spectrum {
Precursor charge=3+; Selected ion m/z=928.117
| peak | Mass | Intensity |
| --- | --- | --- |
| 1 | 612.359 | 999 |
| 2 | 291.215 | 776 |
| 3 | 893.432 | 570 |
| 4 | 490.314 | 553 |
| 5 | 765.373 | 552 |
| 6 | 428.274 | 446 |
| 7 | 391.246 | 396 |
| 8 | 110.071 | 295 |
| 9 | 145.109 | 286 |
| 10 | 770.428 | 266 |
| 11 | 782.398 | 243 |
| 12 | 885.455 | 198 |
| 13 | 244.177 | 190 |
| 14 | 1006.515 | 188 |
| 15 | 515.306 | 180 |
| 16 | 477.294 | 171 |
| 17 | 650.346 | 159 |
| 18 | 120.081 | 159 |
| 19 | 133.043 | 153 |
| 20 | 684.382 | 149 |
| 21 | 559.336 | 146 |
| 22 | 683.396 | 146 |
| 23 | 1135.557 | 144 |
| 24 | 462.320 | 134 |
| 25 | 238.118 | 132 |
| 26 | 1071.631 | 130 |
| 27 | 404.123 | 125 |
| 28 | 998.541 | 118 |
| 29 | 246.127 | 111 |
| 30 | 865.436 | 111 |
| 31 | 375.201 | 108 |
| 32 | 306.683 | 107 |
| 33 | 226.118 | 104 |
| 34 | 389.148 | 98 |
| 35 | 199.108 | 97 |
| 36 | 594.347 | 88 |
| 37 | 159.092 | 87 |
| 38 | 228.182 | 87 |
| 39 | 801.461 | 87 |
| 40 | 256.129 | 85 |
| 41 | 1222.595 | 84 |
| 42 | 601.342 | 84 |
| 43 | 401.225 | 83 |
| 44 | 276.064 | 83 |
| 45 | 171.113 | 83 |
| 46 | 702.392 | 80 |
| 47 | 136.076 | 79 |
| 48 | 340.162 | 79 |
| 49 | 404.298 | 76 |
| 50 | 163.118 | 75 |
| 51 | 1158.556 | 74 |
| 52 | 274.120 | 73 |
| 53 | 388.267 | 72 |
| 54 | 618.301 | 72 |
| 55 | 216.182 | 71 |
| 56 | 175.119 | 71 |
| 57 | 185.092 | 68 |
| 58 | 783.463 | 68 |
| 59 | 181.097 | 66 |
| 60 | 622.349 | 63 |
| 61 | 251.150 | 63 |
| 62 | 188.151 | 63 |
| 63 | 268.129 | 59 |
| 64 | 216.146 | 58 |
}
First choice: (+144.10)-VFVC(+57.02)DQLESPTGFC(+57.02)LDSAPSHK(+144.10) (0.99)
PTMs: an iTRAQ 4-plex tag on the N-terminus, carbamidomethylation on C4, carbamidomethylation on C14 and an iTRAQ 4-plex tag on K22
Chemical formula: C116[13C]6H188N30[15N]2O38S2
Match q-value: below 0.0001
Protein match: Calmin (Clmn, Q8C5W0)
Position in protein: 350-371
Species: Mus musculus
Explained peaks: 291.215 (y1); 428.274 (y2); 515.306 (y3); 612.359 (y4); 306.683 (y4++); 683.396 (y5); 770.428 (y6); 885.455 (y7); 998.541 (y8); 244.177 (b1); 391.246 (b2); 490.314 (b3); 650.346 (b4); 765.373 (b5); 893.432 (b6); 1006.515 (b7); 1135.557 (b8); 1222.595 (b9); 594.347 (y4-H2O); 216.182 (a1); 462.320 (a3); 622.349 (a4); 865.436 (a6); 171.113 (int. PT-CO); 181.097 (int. PT-H2O); 185.092 (int. SP); 199.108 (int. PT); 238.118 (int. PTG-H2O); 246.127 (int. C(+57.02)L-CO); 256.129 (int. PTG); 274.120 (int. C(+57.02)L); 276.064 (int. C(+57.02)D); 389.148 (int. C(+57.02)LD); 404.123 (int. C(+57.02)DQ); 110.071 (H immonium); 120.081 (F immonium); 133.043 (C(cam) immonium); 145.109 (cleaved tag)

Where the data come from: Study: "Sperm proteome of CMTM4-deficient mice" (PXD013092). The analysed material came from Mus musculus. Sample conditions: material: sperm; itraq mix: Cmtm4 knockout and wild type. Proteins were subjected to digestion with trypsin. For these measurements the instrument was Q Exactive.